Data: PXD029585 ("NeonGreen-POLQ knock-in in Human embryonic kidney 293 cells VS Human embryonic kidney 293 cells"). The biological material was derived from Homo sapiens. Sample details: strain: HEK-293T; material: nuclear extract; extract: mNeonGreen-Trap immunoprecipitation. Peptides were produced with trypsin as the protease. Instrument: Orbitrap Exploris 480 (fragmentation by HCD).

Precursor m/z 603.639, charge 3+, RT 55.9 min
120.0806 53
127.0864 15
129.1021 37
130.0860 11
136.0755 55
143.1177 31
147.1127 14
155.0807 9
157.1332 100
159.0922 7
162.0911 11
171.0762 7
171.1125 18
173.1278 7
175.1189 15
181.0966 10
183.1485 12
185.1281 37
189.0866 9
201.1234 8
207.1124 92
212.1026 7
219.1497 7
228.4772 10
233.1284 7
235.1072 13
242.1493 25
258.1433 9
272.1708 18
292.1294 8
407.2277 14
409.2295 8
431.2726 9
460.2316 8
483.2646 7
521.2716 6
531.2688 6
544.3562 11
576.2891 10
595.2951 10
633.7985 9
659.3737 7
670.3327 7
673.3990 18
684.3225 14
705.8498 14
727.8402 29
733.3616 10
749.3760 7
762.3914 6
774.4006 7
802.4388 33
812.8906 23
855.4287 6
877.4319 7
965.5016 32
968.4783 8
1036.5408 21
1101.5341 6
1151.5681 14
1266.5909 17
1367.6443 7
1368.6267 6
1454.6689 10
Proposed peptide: ALGLSTDDAYEELRQK (99%)
Modifications: none; Molecular formula: C77H125N21O29; Theoretical neutral mass: 1807.8952 Da; Intensity explained: 58%; Bonds covered: 13 of 15; Source protein: Protein TASOR (TASOR, Q9UK61); Location: 796-811; Stretches of unproven order: A1-L2, R14-Q15
What each peak is: {"147.1127": "y1", "431.2726": "y3", "544.3562": "y4", "673.3990": "y5", "802.4388": "y6", "965.5016": "y7", "1036.5408": "y8", "1151.5681": "y9", "576.2891": "y9²⁺", "1266.5909": "y10", "633.7985": "y10²⁺", "1367.6443": "y11", "684.3225": "y11²⁺", "1454.6689": "y12", "727.8402": "y12²⁺", "812.8906": "y14²⁺", "185.1281": "b2", "242.1493": "b3", "129.1021": "y1-H2O", "130.0860": "y1-NH3", "258.1433": "y2-NH3", "157.1332": "a2", "143.1177": "internal LG-CO", "171.0762": "internal ST-H2O", "171.1125": "internal LG", "173.1278": "internal LS-CO", "189.0866": "internal ST", "201.1234": "internal LS", "136.0755": "imm(Y)"}
Likely also present: SFGPNSLLMHQVSHQVENPYK/4 at m/z 603.80, with b2 235.1072, b3 292.1294, y3 407.2277, y4 521.2716, y9 1101.5341